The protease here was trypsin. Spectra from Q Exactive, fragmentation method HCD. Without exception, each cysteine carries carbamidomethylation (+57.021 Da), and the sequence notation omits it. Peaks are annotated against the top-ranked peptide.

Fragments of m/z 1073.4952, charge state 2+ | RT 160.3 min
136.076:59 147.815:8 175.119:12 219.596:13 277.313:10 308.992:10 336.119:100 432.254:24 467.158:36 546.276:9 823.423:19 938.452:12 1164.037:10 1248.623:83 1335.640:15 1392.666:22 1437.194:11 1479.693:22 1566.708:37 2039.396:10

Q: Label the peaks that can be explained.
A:
| m/z | ion |
|---|---|
| 175.119 | y1 |
| 432.254 | y4 |
| 823.423 | y7 |
| 938.452 | y8 |
| 1248.623 | y11 |
| 1335.640 | y12 |
| 1392.666 | y13 |
| 1479.693 | y14 |
| 1566.708 | y15 |
| 336.119 | b3 |
| 467.158 | b4 |
| 136.076 | immonium Y |

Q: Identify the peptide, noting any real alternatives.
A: DGYMISSGSPVNDYIDSAVR - very strong

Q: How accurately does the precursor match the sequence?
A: With a calculated m/z of 1073.4915, the error comes to +3.4 ppm.

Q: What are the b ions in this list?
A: b3 and b4.

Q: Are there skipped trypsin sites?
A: No site was missed.

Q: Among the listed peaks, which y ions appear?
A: y1, y4, y7, y8, y11, y12, y13, y14 and y15.